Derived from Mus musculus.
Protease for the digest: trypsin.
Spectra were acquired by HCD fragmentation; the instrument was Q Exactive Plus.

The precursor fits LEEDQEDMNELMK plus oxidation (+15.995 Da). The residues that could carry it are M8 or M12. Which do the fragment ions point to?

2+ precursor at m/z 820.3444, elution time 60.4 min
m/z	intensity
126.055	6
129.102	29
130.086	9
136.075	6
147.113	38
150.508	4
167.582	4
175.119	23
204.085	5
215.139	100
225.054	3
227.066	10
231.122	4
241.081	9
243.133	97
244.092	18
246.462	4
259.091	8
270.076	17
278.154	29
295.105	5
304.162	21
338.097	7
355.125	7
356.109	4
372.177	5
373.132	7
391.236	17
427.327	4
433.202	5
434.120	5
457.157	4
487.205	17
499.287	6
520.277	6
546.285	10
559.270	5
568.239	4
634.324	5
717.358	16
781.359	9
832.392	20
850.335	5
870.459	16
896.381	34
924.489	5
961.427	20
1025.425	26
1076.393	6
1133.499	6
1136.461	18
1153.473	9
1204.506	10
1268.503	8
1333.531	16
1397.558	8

M8 accounts for y2 at 278.154, y3 at 391.236 and y4 at 520.277, which M12 cannot do. Answer: M8 (LEEDQEDM(+15.99)NELMK).

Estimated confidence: firm
Labelled peaks:
y1	147.11
y2	278.15
y3	391.24
y4	520.28
y5	634.32
y6	781.36
y7	896.38
y8	1025.43
y9	1153.47
y10	1268.50
y11	1397.56
b2	243.13
b3	372.18
b4	487.21
y1-H2O	129.10
y1-NH3	130.09
y6-CH4SO	717.36
y8-CH4SO	961.43
y9-NH3	1136.46
y9-H2O++	568.24
y10-CH4SO	1204.51
a2	215.14
internal EE-H2O	241.08
internal DQ	244.09
internal EE	259.09
internal EDQ-H2O	355.13
internal EDQ	373.13